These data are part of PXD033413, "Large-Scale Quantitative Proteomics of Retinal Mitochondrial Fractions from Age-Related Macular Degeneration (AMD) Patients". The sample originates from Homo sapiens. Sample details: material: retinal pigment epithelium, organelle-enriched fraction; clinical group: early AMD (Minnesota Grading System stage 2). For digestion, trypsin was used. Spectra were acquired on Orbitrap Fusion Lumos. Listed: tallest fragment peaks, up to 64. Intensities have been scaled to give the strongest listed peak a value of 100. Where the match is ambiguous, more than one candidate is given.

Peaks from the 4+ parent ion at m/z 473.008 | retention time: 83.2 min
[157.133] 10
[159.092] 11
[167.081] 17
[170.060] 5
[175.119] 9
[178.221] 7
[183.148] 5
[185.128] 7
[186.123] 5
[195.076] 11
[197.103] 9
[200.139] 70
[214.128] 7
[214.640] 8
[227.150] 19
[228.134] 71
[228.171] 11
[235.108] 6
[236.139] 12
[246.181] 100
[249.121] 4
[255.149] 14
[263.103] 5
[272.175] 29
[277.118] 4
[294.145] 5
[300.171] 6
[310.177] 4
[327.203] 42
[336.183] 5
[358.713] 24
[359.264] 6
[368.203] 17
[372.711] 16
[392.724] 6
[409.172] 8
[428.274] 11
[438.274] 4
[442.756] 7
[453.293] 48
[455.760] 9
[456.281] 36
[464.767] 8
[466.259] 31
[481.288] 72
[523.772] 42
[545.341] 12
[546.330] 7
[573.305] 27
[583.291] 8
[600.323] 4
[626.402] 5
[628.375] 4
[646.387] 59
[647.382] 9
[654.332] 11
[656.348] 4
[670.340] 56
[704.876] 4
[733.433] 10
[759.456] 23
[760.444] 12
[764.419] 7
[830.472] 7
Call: GRPGLPS[Dehydrated]PVDFLAGDRPR
Reliability: very likely, 85%
PTMs: dehydration on S7 | Chemical formula: C84H133N27O23 | Calculated mass: 1888.0068 Da | Intensity explained: 33% | Protein match: Receptor for retinol uptake STRA6 (STRA6, Q9BX79) | Residues: 83-100 | Neutral mass: 1888.003 Da
Annotation: 481.29 = b5; 453.29 = a5; 523.77 = y9^2; 466.26 = y8^2; 272.18 = y2; 573.31 = y10^2; 368.20 = b4; 372.71 = b8^2; 654.33 = y6-NH3; 428.27 = y3; 175.12 = y1; 197.10 = b2-NH3; 583.29 = y5-NH3; 214.64 = y3^2; 214.13 = b2; 392.72 = y7^2; 336.18 = y6^2; 656.35 = y12^2; 600.32 = y5; 704.88 = y13^2